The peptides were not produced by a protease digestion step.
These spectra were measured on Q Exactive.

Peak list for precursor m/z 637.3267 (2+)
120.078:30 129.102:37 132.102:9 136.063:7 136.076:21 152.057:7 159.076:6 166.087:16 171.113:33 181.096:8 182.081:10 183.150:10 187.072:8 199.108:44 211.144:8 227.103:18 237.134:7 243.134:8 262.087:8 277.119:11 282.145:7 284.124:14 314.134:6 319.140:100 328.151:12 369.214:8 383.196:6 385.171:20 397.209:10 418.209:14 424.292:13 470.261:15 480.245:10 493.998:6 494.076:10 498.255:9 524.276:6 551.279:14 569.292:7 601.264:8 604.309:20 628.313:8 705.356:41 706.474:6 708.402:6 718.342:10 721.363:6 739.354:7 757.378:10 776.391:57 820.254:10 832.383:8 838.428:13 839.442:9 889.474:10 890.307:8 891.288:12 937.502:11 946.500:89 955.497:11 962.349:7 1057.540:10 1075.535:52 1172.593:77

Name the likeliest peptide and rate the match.
1. TPEGLATSVVHY - almost certain, 99%

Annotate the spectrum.
y1 = 182.081, y2 = 319.140, y3 = 418.209, y5 = 604.309, y6 = 705.356, y7 = 776.391, y8 = 889.474, y9 = 946.500, y10 = 1075.535, y11 = 1172.593, b2 = 199.108, b3 = 328.151, b4 = 385.171, b5 = 498.255, b6 = 569.292, b8 = 757.378, y10-18 = 1057.540, b2-18 = 181.096, b5-18 = 480.245, b6-18 = 551.279, b8-18 = 739.354, b9-18 = 838.428, b10-18 = 937.502, a2 = 171.113, a5 = 470.261, parent-18(2+) = 628.313, int(EG-28) = 159.076, int(EG) = 187.072, int(PE) = 227.103, int(VH) = 237.134, int(PEG) = 284.124, int(PEGL) = 397.209, immonium Y = 136.076

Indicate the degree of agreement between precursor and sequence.
The mass error is +3.0 ppm, as the calculated m/z is 637.3248.

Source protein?
Proline-rich protein 12 (PRR12, Q9ULL5), residues 738 to 749.

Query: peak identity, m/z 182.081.
The ion y1 accounts for m/z 182.081: the last residue (Y), charge 1+.

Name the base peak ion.
The identity of the m/z 319.140 peak is y2: the last 2 residues (HY), charge 1+.